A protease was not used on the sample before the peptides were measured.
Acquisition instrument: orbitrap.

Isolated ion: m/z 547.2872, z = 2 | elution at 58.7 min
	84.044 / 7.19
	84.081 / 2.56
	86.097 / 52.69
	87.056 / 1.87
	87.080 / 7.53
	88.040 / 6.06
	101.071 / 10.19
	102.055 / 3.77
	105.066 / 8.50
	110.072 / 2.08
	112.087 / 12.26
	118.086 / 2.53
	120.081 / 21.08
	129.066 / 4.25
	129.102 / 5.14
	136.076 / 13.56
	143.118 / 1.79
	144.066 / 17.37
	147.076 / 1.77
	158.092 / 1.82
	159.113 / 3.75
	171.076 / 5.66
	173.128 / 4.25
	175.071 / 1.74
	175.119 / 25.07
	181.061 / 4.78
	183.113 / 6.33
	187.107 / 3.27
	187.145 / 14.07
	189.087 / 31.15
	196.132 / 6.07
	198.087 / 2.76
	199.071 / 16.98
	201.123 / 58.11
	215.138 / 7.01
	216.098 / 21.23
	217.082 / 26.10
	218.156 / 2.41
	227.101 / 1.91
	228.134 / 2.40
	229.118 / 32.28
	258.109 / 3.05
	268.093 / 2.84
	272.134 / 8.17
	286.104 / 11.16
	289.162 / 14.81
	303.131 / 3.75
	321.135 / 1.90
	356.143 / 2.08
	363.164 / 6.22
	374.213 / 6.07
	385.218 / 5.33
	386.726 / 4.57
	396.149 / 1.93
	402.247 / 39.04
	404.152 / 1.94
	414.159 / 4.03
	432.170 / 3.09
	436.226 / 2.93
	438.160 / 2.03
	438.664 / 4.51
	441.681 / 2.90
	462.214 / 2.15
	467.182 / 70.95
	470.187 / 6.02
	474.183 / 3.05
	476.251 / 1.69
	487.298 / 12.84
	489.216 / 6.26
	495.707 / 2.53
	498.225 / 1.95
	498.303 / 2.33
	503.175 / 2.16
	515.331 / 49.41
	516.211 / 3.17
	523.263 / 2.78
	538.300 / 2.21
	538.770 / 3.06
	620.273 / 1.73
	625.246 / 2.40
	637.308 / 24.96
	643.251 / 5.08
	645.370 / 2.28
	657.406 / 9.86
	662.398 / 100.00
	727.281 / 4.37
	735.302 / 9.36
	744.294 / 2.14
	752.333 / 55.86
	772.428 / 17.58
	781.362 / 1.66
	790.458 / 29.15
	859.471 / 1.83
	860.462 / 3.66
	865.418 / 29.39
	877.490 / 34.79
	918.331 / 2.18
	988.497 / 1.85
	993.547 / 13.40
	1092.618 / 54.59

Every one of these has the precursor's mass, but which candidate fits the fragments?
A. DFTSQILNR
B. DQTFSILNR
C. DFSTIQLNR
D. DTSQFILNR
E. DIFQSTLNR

Candidate D. Tally of matched b and y ions: 4 for A, 4 for B, 3 for C, 9 for D and 4 for E.

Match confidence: 99%
Labelled peaks: 662.40 [y5] | 86.10 [Imm-L/I] | 515.33 [y4] | 402.25 [y3] | 877.49 [y7] | 189.09 [a2] | 790.46 [y6] | 217.08 [b2] | 175.12 [y1] | 216.10 [SQ internal] | 120.08 [Imm-F] | 199.07 [b2-H2O] | 289.16 [y2] | 112.09 [Imm-R-NH3] | 286.10 [b3-H2O] | 101.07 [Imm-Q] | 272.13 [y2-NH3] | 84.04 [Imm-Q-NH3] | 363.16 [SQF internal] | 88.04 [a1] | 385.22 [y3-NH3] | 414.16 [b4-H2O] | 860.46 [y7-NH3] | 432.17 [b4] | 538.77 [prec-NH3(2+)] | 198.09 [SQ-H2O internal] | 228.13 [LN internal] | 498.30 [y4-NH3] | 645.37 [y5-NH3] | 87.06 [Imm-N] | 859.47 [y7-H2O] | 158.09 [y1-NH3] | 476.25 [SQFI internal]